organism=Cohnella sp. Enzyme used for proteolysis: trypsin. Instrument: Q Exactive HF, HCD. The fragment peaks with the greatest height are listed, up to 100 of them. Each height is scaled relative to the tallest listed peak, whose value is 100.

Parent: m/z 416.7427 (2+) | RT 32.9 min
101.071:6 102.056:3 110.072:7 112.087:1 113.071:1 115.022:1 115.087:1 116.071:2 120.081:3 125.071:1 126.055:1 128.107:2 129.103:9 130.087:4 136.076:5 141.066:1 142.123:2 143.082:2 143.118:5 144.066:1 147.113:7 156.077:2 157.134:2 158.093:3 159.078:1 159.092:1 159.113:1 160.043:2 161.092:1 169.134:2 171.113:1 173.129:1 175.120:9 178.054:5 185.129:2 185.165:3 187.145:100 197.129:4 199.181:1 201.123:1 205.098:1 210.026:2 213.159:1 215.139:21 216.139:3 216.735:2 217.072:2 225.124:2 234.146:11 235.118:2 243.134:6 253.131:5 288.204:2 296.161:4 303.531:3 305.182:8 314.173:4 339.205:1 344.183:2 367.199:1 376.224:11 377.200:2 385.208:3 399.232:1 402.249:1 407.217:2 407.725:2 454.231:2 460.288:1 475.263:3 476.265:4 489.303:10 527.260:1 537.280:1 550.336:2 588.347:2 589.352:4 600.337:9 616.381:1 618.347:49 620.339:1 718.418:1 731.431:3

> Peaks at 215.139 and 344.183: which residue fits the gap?
Observed 129.044, residue mass 129.043, matched to glutamate (E).

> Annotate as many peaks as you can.
147.113 y(1) +K; 234.146 y(2) +S; 305.182 y(3) +A; 489.303 y(5) +IA; 618.347 y(6) +E; 731.431 y(7) +I; 215.139 b(2) +TI; 344.183 b(3) +E; 129.103 y(1)-H2O; 130.087 y(1)-NH3; 600.337 y(6)-H2O; 197.129 b(2)-H2O; 187.145 a(2); 115.087 internal AA-CO; 141.066 internal AS-H2O; 143.082 internal AA; 157.134 internal IA-CO; 159.078 internal AS; 185.129 internal IA; 225.124 internal IE-H2O; 243.134 internal IE; 296.161 internal EIA-H2O; 314.173 internal EIA; 385.208 internal EIAA; 102.056 E immonium

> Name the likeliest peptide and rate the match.
TIEIAASK
Assignment confidence: 99%